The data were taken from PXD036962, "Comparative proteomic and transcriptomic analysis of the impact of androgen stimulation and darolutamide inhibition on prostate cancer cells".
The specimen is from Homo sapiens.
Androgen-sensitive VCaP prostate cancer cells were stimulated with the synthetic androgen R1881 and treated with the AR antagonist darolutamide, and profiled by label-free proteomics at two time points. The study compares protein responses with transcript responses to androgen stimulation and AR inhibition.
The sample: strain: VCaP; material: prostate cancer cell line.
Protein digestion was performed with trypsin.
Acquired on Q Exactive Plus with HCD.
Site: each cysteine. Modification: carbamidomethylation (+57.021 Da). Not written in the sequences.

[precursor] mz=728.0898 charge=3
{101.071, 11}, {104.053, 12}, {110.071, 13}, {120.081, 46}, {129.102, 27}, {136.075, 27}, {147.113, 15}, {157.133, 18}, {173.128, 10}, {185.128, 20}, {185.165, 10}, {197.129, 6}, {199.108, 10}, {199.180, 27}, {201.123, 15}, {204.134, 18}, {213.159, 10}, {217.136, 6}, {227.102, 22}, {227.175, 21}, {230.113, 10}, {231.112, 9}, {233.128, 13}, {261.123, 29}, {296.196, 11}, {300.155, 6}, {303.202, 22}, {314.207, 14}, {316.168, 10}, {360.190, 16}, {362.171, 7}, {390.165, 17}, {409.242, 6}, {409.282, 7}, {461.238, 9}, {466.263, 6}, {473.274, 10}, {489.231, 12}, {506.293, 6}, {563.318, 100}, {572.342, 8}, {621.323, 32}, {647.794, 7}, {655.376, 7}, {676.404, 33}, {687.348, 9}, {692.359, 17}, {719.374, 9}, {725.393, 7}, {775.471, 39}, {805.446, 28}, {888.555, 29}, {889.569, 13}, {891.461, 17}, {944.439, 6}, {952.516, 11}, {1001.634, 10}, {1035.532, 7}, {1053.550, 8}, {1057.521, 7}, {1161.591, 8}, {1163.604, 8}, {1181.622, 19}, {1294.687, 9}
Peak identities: 147.113 (y1 +K), 204.134 (y2 +G), 303.202 (y3 +V), 466.263 (y4 +Y), 676.404 (y6 +LP), 775.471 (y7 +V), 888.555 (y8 +L), 1001.634 (y9 +I), 506.293 (b4), 563.318 (b5 +G), 692.359 (b6 +E), 805.446 (b7 +I), 952.516 (b8 +F), 1053.550 (b9 +T), 1181.622 (b10 +Q), 1294.687 (b11 +I), 129.102 (y1-H2O), 1035.532 (b9-H2O), 1163.604 (b10-H2O), 185.165 (int(LV-CO)), 213.159 (int(LV)), 230.113 (int(TQ)), 233.128 (int(PY-CO)), 261.123 (int(PY)), 300.155 (int(IGE)), 360.190 (int(PYV)), 473.274 (int(VLPY)), 101.071 (immonium Q), 120.081 (immonium F), 136.075 (immonium Y)
Potential peptides:
  KTYIGEIFTQILVLPYVGK: very high, 99%
Chemical formula: C106H168N22O27
Calculated mass: 2181.2449 Da
Cleavages seen: 14 of 18
Protein's organism: Homo sapiens
Measured neutral mass: 2181.248 Da
Probably co-isolated: LLSLLPEYVVPYTIHLLAHDPDYVK, 4+, precursor 727.90. Ions: 227.175 (b2), 314.207 (b3), 409.242 (y3), 621.323 (y5), 944.439 (y8)